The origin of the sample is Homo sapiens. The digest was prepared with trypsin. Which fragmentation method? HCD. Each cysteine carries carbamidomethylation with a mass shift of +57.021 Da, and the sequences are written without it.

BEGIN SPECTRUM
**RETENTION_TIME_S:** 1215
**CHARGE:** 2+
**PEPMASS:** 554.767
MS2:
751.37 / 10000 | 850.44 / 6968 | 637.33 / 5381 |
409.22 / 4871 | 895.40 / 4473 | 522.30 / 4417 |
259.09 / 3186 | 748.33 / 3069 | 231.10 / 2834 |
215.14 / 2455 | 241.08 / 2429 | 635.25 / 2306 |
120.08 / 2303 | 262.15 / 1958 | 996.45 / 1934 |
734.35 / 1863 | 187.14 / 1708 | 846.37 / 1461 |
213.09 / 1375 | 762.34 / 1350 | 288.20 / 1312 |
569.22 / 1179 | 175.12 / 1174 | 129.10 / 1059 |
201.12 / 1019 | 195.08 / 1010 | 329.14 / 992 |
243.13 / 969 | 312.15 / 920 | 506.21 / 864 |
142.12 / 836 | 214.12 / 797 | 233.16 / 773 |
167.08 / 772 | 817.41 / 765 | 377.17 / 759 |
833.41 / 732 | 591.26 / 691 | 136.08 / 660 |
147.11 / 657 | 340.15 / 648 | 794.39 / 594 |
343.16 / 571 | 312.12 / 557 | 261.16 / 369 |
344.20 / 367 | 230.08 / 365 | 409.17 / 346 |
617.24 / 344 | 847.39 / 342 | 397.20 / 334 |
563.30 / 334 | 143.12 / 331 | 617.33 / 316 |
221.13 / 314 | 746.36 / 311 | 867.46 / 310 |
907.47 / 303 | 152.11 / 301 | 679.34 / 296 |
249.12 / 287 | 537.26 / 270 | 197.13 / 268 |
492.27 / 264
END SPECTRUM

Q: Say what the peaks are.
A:
175.12: y1+
262.15: y2+
409.22: y3+
522.30: y4+
637.33: y5+
751.37: y6+
850.44: y7+
259.09: b2+
847.39: b7+
734.35: y6-NH3+
833.41: y7-NH3+
241.08: b2-H2O+
340.15: b3-H2O+
569.22: b5-H2O+
231.10: a2+
214.12: int(VN)
230.08: int(ND)
233.16: int(LF-CO)
261.16: int(LF)
329.14: int(VND)
343.16: int(Q(deam)VN)
120.08: Imm-F

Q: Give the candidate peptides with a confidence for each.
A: EQ(deam)VNDLFSR
Probability: 99%
Could also be: none close

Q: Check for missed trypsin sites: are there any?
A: None.

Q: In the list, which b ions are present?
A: b2 and b7.

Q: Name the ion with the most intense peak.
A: The peak at m/z 751.37 comes from y6+, that is, the last 6 residues (NDLFSR), charge 1+.

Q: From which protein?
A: General transcription factor II-I repeat domain-containing protein 2A (GTF2IRD2, Q86UP8), residues 334 to 342 (other genes whose proteins hold it: 2).